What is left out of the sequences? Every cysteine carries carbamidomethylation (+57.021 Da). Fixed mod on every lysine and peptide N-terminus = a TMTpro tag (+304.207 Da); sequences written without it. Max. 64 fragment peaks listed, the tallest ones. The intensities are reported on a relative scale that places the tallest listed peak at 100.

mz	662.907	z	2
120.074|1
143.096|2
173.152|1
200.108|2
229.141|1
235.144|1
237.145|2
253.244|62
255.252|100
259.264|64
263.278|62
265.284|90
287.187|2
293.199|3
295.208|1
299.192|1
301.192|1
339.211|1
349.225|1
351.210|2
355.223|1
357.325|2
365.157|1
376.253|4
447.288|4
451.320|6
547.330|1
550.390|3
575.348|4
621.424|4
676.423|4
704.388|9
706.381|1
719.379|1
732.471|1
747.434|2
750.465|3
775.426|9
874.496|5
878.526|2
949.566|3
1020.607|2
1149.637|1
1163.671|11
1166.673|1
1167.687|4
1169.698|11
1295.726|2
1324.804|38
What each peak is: [(451.32, "y1"), (550.39, "y2"), (621.42, "y3"), (750.47, "y4"), (878.53, "y5"), (949.57, "y6"), (376.25, "b1"), (447.29, "b2"), (575.35, "b3"), (704.39, "b4"), (775.43, "b5"), (874.50, "b6"), (747.43, "a5"), (1324.80, "precursor")]
First choice: AAQEAVK
Certainty: 85%
Alternative assignments: other (15%)
Calculated mass: 1323.8007 Da
Bonds covered: 6 of 6
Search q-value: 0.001
Precursor neutral mass: 1323.799 Da

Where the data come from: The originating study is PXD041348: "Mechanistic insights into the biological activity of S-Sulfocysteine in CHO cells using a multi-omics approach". Sample source (organism): Cricetulus griseus. Sample details: run type: fraction series; strain: CHO-K1 GS; material: cells; extract: tryptic peptides, high pH reversed-phase fraction; fraction: fraction 2. The peptides come from proteins digested with trypsin. Measurements were performed with timsTOF Pro as the instrument.